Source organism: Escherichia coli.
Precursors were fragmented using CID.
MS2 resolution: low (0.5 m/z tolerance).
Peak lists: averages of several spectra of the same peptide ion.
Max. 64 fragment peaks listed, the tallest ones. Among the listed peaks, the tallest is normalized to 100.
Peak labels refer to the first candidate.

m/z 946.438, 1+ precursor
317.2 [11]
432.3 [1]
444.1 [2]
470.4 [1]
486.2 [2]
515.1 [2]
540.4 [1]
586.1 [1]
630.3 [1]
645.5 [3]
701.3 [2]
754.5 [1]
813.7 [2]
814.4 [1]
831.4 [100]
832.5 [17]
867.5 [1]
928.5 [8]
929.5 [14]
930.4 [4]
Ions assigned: 317.2 is y3, 645.5 is y7, 831.4 is y8, 928.5 is prec-H2O, 929.5 is prec-NH3, 832.5 is y8 isotope
Top candidate: DWAAADAAR [99%]
Modifications: none
Molecular formula: C40H59N13O14
From protein: Cysteine--tRNA ligase (cysS, P21888)
Residues the ladder does not order: A3-D6, A7-R9